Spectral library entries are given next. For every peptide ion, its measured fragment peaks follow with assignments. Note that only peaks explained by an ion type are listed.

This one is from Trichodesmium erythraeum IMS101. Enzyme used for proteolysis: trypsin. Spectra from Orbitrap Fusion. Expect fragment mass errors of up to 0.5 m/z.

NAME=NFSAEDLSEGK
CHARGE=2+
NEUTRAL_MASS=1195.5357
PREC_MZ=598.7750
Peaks
(234.12,100) <a2>
(935.41,68) <y9>
(420.21,51) <y4 or b4>
(848.40,34) <y8>
(262.08,33) <b2>
(777.28,32) <y7 or b7>
(533.26,31) <y5>
(315.17,23) <y3-H2O>
(936.37,22) <y9 isotope>
(204.12,21) <y2>
(648.26,18) <y6>
(333.19,18) <y3>
(245.01,14) <b2-NH3>
(759.34,14) <b7-H2O or y7-H2O>
(147.12,13) <y1>
(129.10,13) <y1-H2O>
(331.15,12) <b3-H2O>
(630.24,11) <y6-H2O>
(649.28,10) <y6 isotope>
(403.22,9) <b4-NH3 or y4-NH3>
(849.36,9) <y8 isotope>
END
Probability: 99%

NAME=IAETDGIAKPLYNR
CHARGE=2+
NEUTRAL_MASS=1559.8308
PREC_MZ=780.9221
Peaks
(662.42,100) <y5>
(861.47,92) <y7>
(790.41,57) <y6>
(185.10,51) <b2>
(1031.60,43) <y9>
(862.40,33) <y7 isotope>
(663.38,32) <y5 isotope>
(1146.72,30) <y10>
(452.25,26) <y3>
(516.32,25) <y9++>
(559.22,24) <a6>
(682.23,24) <b7-H2O>
(175.17,22) <y1>
(573.83,21) <y10++>
(724.41,19) <y13++>
(689.08,16) <y12++>
(569.28,14) <b6-H2O>
END
Probability: 99%

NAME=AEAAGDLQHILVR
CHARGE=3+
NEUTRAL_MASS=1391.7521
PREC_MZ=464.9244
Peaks
(637.42,100) <y5>
(173.18,70) <a2>
(201.13,57) <b2>
(765.47,55) <y6>
(500.36,47) <y4>
(387.29,39) <y3>
(638.41,38) <y5 isotope>
(175.18,26) <y1>
(766.45,25) <y6 isotope>
(525.83,23) <y9++>
(878.55,22) <y7>
(1050.59,21) <y9>
(748.47,20) <y6-NH3>
(561.30,16) <y10++>
(244.16,16) <a3>
(1051.55,15) <y9 isotope>
(501.35,13) <y4 isotope>
(274.22,13) <y2>
(319.20,12) <y5++>
(879.52,12) <y7 isotope>
(272.14,11) <b3>
(374.74,10) <y10+++ or y6-NH3++>
(439.78,10) <y7++>
(596.83,9) <y11++>
(388.30,7) <y3 isotope>
(400.20,7) <b5>
(749.41,7) <y6-NH3 isotope>
(620.36,6) <y5-NH3>
(993.53,6) <y8>
(994.59,5) <y8 isotope>
(158.11,3) <y1-NH3>
(183.14,3) <b2-H2O>
(254.14,3) <b3-H2O>
END
Probability: 99%